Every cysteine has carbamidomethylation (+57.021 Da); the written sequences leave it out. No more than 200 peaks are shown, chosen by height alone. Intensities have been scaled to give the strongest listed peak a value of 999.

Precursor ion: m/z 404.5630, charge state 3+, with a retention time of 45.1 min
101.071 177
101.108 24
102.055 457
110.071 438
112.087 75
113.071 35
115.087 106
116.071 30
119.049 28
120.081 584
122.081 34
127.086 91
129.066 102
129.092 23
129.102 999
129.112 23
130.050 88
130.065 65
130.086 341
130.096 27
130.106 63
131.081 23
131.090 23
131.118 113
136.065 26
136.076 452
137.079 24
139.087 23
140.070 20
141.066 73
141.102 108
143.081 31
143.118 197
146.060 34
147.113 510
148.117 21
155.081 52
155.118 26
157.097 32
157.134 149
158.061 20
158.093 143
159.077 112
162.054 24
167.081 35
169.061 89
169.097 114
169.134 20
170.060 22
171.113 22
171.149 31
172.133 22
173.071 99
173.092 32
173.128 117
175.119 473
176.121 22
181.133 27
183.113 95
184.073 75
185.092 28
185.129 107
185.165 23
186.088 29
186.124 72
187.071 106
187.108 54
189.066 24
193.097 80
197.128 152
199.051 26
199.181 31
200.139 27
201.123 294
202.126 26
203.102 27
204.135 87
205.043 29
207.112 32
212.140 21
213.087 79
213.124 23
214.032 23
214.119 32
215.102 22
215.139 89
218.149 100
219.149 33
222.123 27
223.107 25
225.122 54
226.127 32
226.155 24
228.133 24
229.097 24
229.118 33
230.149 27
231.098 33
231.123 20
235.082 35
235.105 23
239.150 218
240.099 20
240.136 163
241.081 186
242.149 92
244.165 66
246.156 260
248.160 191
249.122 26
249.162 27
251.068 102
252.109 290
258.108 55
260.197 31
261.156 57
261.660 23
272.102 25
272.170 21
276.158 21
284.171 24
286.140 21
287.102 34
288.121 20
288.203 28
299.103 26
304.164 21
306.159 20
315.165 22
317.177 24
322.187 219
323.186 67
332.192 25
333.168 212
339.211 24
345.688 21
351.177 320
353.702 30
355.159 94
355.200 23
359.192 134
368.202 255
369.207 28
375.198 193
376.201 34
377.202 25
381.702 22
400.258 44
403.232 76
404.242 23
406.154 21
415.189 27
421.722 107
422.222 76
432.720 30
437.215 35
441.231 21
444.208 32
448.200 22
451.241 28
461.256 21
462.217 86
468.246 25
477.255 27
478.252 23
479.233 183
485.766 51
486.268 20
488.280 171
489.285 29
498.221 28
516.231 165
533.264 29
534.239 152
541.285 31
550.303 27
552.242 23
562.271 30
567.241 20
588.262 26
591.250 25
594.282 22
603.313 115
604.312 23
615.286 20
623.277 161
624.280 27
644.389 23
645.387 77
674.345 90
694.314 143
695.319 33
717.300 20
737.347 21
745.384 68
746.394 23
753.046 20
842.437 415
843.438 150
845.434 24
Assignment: LQKPAADLEAR
P(correct): 99%
PTMs: none | Molecular formula: C52H90N16O17 | Mass error: +0.2 ppm | Share of listed intensity explained: 21% | Bonds covered: 9 of 10 | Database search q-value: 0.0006
Fragment ions:
101.071: Imm-Q
101.108: Imm-K
102.055: Imm-E
112.087: Imm-R-17
129.112: Imm-R
158.093: y1-17
175.119: y1
176.121: y1 isotope
225.122: b2-17
242.149: b2
246.156: y2
261.156: b5-17^2
261.660: b5-17^2 isotope
353.702: b7-18^2
375.198: y3
376.201: y3 isotope
421.722: y8^2
422.222: y8^2 isotope
477.255: y9-17^2
485.766: y9^2
486.268: y9^2 isotope
488.280: y4
489.285: y4 isotope
541.285: y10-17^2
603.313: y5
604.312: y5 isotope
674.345: y6
745.384: y7
746.394: y7 isotope
842.437: y8
843.438: y8 isotope
Probable second peptide in the scan: LAADDFR [z=2] - b2 185.129, y2 322.187, y3 437.215, y4 552.242, y5 623.277, y6 694.314

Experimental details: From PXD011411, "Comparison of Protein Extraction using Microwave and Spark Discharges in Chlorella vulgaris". The sample under study is from Chlorella vulgaris. Recorded for this sample: material: whole cells; treatment: spark discharge; extract: pellet; time: directly processed. The digestion used trypsin. Acquisition details: instrument Q Exactive, fragmentation HCD.